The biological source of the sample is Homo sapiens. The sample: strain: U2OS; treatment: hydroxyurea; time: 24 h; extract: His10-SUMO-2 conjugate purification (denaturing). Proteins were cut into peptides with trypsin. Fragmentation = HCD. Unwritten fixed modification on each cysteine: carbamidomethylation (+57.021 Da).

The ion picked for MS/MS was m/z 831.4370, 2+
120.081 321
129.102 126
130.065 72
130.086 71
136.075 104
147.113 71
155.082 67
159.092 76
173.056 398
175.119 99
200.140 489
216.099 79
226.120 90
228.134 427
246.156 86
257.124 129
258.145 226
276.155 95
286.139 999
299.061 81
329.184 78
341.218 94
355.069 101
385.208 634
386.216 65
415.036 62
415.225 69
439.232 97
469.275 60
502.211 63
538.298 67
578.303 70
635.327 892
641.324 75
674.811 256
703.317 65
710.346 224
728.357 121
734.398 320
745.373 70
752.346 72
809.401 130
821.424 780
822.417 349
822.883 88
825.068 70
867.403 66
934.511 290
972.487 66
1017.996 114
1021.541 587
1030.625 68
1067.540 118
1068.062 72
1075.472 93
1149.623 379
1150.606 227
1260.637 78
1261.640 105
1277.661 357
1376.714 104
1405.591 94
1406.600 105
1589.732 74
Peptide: [+43.0058]-EIVQQSLSVGNFAAR
Confidence in the match: firm, 99%
Chemical formula: C71H116N22O24
Calculated monoisotopic mass: 1660.8533 Da
Share of listed intensity explained: 68%
Protein: BEN domain-containing protein 3 (BEND3, Q5T5X7)
Residues: 728-742
Protein's organism: Homo sapiens
Stretches of unproven order: N11-A13
Labelled peaks: 120.081 imm F, 173.056 b1, 175.119 y1, 200.140 int VQ-CO, 216.099 int QS, 228.134 int VQ, 246.156 y2, 257.124 int QQ, 258.145 a2, 286.139 b2, 329.184 int QSL, 341.218 int IVQ, 385.208 b3, 469.275 int IVQQ, 578.303 y5, 635.327 y6, 641.324 b5, 710.346 b6-H2O, 728.357 b6, 734.398 y7, 821.424 y8, 934.511 y9, 1021.541 y10, 1067.540 b10-NH3, 1260.637 y12-NH3, 1261.640 y12-NH3 13C, 1277.661 y12, 1376.714 y13